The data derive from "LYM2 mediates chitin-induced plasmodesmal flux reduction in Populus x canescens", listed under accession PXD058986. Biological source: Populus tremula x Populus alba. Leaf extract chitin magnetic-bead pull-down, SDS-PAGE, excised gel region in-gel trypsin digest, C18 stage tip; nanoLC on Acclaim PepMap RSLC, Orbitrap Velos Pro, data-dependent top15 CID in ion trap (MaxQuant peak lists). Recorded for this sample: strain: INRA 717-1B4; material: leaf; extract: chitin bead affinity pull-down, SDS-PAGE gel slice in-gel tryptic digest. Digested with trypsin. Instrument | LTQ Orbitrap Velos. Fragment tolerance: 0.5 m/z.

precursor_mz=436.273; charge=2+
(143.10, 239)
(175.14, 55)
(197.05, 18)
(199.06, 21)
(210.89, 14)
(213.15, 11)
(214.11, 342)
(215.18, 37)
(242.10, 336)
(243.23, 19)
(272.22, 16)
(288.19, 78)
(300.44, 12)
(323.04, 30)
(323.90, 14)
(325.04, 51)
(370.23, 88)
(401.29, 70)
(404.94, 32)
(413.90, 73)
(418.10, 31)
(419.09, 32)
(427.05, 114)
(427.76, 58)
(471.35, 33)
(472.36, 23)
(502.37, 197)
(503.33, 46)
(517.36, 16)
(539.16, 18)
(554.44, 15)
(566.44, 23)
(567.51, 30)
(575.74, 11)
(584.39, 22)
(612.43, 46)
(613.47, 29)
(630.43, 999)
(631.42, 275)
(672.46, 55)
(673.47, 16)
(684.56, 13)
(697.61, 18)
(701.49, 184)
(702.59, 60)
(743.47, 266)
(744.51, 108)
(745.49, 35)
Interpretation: (cam)-IAQTLLR, probability 80%; or other, probability 20%
Measured neutral mass: 870.531 Da
Fragment assignments: a1 = 143.10, y1 = 175.14, a2 = 214.11, b2 = 242.10, y2 = 288.19, b3 = 370.23, y3 = 401.29, prec-H2O^2 = 427.05, b4 = 471.35, y4 = 502.37, y4 13C = 503.33, b5-H2O = 566.44, b5 = 584.39, y5-H2O = 612.43, y5 = 630.43, y5 13C = 631.42, y6 = 701.49, y6 13C = 702.59